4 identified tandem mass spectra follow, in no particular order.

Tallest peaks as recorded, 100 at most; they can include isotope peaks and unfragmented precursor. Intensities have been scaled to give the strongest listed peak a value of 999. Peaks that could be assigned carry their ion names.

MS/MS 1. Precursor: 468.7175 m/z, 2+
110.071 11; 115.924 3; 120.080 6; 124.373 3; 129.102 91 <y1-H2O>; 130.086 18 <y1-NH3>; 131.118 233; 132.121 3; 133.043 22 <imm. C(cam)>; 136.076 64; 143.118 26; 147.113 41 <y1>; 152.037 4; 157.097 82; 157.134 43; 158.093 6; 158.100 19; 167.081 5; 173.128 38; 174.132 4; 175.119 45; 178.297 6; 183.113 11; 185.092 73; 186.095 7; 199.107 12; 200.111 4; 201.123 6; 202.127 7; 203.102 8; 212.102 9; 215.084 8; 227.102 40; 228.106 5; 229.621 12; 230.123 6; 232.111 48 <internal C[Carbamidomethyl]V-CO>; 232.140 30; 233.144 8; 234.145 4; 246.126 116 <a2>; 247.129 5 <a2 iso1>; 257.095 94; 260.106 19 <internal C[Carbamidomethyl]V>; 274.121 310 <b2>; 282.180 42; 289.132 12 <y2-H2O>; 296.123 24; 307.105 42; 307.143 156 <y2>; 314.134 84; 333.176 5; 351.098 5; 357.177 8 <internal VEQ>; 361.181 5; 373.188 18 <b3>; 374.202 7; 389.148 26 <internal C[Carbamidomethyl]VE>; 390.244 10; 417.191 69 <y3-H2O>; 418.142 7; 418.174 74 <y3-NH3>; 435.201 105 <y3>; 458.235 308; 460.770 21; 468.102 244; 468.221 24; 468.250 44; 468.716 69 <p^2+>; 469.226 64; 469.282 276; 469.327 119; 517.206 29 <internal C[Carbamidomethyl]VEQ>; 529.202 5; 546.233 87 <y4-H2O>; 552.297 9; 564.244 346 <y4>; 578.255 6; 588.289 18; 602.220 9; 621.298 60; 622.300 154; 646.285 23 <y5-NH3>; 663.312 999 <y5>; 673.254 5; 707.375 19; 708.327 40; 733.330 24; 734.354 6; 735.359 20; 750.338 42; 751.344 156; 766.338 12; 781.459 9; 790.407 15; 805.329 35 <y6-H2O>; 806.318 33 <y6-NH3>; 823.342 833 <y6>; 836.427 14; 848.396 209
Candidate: LC[Carbamidomethyl]VEQC[Carbamidomethyl]K - 0.99

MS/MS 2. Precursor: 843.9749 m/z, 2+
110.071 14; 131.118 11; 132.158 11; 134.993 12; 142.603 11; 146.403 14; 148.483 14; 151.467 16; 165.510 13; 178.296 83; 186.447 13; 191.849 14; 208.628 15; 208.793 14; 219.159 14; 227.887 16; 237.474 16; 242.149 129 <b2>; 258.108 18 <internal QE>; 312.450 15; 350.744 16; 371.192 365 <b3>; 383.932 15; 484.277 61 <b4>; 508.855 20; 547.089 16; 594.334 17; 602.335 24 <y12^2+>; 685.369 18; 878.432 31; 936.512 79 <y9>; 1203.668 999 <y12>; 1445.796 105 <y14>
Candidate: IQELPGIFAQALSTAK - 0.90

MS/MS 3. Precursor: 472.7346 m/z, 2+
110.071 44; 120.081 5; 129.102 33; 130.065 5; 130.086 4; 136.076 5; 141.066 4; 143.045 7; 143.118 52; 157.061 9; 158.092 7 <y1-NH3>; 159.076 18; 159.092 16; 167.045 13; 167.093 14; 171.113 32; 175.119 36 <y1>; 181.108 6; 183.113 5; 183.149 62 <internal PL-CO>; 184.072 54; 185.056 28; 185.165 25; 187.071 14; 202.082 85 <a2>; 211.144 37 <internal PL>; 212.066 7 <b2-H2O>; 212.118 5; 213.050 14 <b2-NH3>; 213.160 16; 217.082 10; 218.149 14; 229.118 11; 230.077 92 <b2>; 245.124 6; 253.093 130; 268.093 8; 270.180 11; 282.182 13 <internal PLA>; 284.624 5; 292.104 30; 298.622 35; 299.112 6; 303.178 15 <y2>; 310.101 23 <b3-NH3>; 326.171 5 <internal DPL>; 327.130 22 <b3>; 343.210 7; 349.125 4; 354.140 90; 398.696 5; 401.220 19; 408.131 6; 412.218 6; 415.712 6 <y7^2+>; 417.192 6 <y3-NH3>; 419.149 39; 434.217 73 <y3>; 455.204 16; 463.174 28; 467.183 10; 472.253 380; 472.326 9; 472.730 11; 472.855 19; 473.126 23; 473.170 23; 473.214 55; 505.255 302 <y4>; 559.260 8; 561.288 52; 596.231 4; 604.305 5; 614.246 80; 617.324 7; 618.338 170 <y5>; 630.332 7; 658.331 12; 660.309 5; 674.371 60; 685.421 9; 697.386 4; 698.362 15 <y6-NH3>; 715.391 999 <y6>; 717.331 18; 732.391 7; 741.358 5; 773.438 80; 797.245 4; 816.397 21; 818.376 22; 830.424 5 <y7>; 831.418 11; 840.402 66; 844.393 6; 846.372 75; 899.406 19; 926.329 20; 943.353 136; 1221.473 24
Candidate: NDPLAMQR - 0.99

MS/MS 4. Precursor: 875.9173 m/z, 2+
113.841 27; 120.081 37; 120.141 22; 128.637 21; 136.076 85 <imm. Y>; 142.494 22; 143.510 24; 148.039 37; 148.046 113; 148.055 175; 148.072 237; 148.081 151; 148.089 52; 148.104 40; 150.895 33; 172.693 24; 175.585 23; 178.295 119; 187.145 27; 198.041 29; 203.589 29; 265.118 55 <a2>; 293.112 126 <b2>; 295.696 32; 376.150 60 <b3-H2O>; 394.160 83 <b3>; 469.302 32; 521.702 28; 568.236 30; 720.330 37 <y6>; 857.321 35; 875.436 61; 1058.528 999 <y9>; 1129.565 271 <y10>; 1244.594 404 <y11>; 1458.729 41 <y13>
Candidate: YETIDAPQIDDLMAR - 0.90

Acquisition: Protease used: trypsin. The instrument was Orbitrap Fusion Lumos. Processing: isotope clusters collapsed and converted to charge 1; other peaks left as measured.